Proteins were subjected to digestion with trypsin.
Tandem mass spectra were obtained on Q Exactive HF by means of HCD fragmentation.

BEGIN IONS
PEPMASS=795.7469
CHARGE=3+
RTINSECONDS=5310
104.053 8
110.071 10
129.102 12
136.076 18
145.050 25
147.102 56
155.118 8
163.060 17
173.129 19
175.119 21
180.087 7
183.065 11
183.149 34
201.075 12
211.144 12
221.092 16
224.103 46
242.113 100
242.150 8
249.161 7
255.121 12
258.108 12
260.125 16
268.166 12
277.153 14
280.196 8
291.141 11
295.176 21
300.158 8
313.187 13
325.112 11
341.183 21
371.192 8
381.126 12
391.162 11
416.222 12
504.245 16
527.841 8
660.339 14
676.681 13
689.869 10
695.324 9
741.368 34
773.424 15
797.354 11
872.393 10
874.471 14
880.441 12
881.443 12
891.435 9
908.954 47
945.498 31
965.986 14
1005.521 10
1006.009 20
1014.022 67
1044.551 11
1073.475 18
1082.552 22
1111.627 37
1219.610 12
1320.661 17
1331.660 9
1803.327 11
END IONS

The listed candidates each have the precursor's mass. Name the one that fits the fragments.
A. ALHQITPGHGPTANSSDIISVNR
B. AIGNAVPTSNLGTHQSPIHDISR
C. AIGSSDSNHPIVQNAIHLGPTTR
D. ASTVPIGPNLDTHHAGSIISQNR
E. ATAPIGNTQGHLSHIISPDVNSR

ASTVPIGPNLDTHHAGSIISQNR, choice D. b and y ions that find a matching peak: 1 for A, 3 for B, 3 for C, 11 for D and 3 for E.

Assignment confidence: 99%
Peak annotations:
| m/z | ion |
|---|---|
| 110.071 | Imm-H |
| 175.119 | y1 |
| 242.113 | b3-H2O |
| 260.125 | b3 |
| 268.166 | int PIG |
| 341.183 | b4-H2O |
| 504.245 | y4 |
| 874.471 | y8 |
| 880.441 | y16(2+) |
| 908.954 | y17(2+) |
| 945.498 | y9 |
| 1005.521 | y19-NH3(2+) |
| 1014.022 | y19(2+) |
| 1082.552 | y10 |
| 1219.610 | y11 |
| 1320.661 | y12 |